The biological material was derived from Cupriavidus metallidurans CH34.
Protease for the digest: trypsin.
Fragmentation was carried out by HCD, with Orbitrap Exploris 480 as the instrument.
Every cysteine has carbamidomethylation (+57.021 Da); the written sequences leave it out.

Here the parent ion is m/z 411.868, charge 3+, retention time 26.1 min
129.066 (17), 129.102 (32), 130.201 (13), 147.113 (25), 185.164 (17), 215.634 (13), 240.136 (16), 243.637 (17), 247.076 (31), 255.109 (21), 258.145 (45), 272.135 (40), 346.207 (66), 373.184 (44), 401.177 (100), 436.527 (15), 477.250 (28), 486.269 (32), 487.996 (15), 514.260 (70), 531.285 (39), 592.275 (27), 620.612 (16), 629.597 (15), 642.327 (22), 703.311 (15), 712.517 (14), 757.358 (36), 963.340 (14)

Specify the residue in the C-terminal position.
Lysine, symbol K.

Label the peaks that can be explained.
147.11 [y1], 346.21 [y3], 477.25 [y4], 592.28 [y5], 272.14 [b2], 401.18 [b3], 514.26 [b4], 642.33 [b5], 757.36 [b6], 129.10 [y1-H2O], 258.15 [y2-NH3], 703.31 [y6-NH3], 255.11 [b2-NH3], 373.18 [a3], 486.27 [a4], 247.08 [DM internal]

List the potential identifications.
DRELQDMAQK
Reliability: confident, 99%
Close rivals: n/a

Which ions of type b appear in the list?
b2, b3, b4, b5 and b6.